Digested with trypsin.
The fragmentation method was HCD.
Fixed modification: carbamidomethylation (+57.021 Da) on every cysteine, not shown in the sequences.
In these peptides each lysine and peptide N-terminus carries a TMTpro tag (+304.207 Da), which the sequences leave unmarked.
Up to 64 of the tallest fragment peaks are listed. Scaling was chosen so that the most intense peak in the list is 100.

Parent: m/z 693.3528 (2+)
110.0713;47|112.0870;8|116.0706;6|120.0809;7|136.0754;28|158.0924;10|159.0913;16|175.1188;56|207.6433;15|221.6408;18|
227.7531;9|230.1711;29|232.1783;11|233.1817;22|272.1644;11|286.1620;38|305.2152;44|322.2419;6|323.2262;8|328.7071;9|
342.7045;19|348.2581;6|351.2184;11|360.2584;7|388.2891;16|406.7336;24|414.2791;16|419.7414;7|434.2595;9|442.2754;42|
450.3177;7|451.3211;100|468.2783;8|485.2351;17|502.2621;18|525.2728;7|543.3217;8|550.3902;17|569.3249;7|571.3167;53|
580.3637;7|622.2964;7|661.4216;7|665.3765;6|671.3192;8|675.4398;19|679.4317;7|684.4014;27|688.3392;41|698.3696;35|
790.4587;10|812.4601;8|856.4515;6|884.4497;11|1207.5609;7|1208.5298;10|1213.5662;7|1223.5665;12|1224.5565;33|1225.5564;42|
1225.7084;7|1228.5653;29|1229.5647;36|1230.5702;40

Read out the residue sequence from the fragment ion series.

Precursor neutral mass is 1384.691 Da (m/z 693.3528, charge state 2+).

y ladder, read from the C-terminal end, beginning with water plus a proton (19.018):
y1 175.1188: +156.1010 = R
y? 502.2621: +327.1433 = residues not identified by this step
y? 688.3392: +186.0771 = W
The gap from the last y ion to the whole peptide (MH+) is 697.36, which corresponds to residues not identified by this step

Starting from a proton (1.007), the b series reads from the N-terminus:
b1 468.2783: +467.2710 = Y with the terminal +304.21
b2 569.3249: +101.0466 = T
b3 698.3696: +129.0447 = E
b4 884.4497: +186.0801 = W

Reading, N- to C-terminus: YTEW(327.1433 Da)R (unresolved stretches are given as masses).

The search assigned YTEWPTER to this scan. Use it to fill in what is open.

Gap 327.1433 -> PTE (327.143)
Peptide mass: 1384.695 Da (calculated).

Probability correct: 98%
Interpreted peaks: 175.1188 -> y1, 305.2152 -> intact tag, 688.3392 -> y5, 698.3696 -> b3, 136.0754 -> imm. Y, 502.2621 -> y4, 485.2351 -> y4-NH3, 159.0913 -> imm. W, 884.4497 -> b4, 158.0924 -> y1-NH3, 671.3192 -> y5-NH3, 468.2783 -> b1, 112.0870 -> imm. R-NH3, 569.3249 -> b2, 856.4515 -> a4